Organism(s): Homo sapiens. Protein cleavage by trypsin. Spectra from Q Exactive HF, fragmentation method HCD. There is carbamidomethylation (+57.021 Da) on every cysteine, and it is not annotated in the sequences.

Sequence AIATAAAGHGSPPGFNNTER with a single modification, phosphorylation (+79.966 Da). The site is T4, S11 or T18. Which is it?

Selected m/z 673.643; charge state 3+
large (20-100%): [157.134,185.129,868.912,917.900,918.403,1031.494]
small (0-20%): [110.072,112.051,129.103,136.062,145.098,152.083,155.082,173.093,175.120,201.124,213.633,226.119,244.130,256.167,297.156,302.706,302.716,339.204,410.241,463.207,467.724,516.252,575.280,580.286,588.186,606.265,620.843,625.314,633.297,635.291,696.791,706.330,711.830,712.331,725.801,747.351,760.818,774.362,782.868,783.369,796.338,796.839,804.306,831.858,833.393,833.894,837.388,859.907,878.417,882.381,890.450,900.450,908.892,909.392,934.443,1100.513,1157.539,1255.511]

The site turns out to be S11: AIATAAAGHGS(+79.97)PPGFNNTER. y14++ at 760.818, y15++ at 796.338 and y16++ at 831.858 will fit S11 but will not fit T4. Agreement with y9++ at 516.252, y8 at 934.443 and y9 at 1031.494 is found for S11 but not for T18.

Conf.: confident
Interpreted peaks: 175.120 y1, 633.297 y5, 837.388 y7, 934.443 y8, 467.724 y8++, 1031.494 y9, 516.252 y9++, 1255.511 y11, 696.791 y12++, 760.818 y14++, 796.338 y15++, 831.858 y16++, 882.381 y17++, 917.900 y18++, 185.129 b2, 256.167 b3, 1100.513 y10-H3PO4, 1157.539 y11-H3PO4, 711.830 y14-H3PO4++, 747.351 y15-H3PO4++, 782.868 y16-H3PO4++, 833.393 y17-H3PO4++, 868.912 y18-H3PO4++, 908.892 y18-H2O++, 909.392 y18-NH3++, 339.204 b4-H2O, 410.241 b5-H2O, 890.450 b11-H3PO4, 157.134 a2, 145.098 int. AT-CO, 155.082 int. PG, 173.093 int. AT, 226.119 int. ATA-H2O, 244.130 int. ATA, 110.072 immonium H, 712.331 y14-H3PO4++ isotope, 783.369 y16-H3PO4++ isotope, 796.839 y15++ isotope, 833.894 y17-H3PO4++ isotope, 918.403 y18++ isotope